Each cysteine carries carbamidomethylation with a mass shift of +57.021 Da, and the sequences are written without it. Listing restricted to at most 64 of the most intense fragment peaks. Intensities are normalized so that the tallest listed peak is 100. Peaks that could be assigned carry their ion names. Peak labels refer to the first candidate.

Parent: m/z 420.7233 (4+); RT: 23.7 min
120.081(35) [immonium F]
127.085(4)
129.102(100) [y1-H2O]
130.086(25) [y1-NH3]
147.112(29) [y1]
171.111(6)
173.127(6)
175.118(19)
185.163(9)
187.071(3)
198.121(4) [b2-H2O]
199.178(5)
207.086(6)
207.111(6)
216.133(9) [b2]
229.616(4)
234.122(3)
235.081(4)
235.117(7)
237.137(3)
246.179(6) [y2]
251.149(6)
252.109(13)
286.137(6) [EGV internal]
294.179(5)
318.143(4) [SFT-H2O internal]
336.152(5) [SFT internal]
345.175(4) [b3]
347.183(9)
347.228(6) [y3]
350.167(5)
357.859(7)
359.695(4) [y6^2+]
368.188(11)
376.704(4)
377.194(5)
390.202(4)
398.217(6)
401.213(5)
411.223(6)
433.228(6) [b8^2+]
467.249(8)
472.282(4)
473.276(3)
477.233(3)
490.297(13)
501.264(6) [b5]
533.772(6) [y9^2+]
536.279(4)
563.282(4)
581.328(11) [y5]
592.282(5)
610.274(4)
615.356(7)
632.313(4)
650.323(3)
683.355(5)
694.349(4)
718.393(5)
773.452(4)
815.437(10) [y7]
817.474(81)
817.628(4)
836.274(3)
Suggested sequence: SKEGVLHNPHSFTVK
Posterior probability: 99%
Monoisotopic mass: 1678.8791 Da | Mass error: -8.9 ppm | Share of listed intensity explained: 45% | Bonds covered: 10 of 14 | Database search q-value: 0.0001 | Protein: Rhamnogalacturonan lyase domain-containing protein (NITMOv2_3655, A0A0K2GHF5) | Taxon: Nitrospira moscoviensis | Order taken from the database: S1-K2, G4-V5, H7-N8, S11-F12

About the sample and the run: Species: Nitrospira moscoviensis. The sample: run type: fraction series; strain: M-1; genome: NZ_CP011801.1; material: cells; medium: NOB mineral salts medium with nitrite; setting: membrane bioreactor, steady state; extract: soluble protein fraction, high pH reversed-phase fractionated; fraction: high pH fraction 4. Enzyme: trypsin. Measurements were performed with Q Exactive as the instrument.